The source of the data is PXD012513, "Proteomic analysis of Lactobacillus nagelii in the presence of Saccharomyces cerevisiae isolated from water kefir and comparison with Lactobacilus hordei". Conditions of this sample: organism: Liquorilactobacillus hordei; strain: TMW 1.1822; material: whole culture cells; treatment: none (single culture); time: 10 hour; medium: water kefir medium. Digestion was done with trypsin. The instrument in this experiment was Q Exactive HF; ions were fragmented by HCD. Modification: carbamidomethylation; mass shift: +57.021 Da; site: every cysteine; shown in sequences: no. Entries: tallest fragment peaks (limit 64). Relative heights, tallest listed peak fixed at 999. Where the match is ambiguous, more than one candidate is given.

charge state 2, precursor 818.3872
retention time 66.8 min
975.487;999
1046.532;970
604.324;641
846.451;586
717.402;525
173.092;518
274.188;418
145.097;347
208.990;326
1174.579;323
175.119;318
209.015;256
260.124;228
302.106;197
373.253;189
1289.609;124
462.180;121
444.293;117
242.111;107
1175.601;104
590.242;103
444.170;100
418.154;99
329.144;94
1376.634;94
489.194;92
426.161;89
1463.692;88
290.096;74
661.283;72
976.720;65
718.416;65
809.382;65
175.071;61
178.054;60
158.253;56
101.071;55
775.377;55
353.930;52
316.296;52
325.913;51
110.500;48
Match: TASSDQAEEICAVVR (very strong)
Theoretical neutral mass: 1634.7570 Da; Precursor mass error: +1.7 ppm; Intensity explained: 83%; Backbone bonds with an ion: 13 of 14; Taxon: Liquorilactobacillus hordei; Residues the ladder does not order: T1-A2
Fragment assignments: 101.071: Q immonium, 145.097: a(2), 173.092: b(2), 175.071: internal-SS, 175.119: y(1), 242.111: b(3)-H2O, 260.124: b(3), 274.188: y(2), 290.096: internal-SSD, 329.144: b(4)-H2O, 373.253: y(3), 418.154: internal-SSDQ, 444.170: b(5)-H2O, 444.293: y(4), 462.180: b(5), 590.242: b(6), 604.324: y(5), 661.283: b(7), 717.402: y(6), 809.382: prec-H2O 2+, 846.451: y(7), 975.487: y(8), 1046.532: y(9), 1174.579: y(10), 1289.609: y(11), 1376.634: y(12), 1463.692: y(13)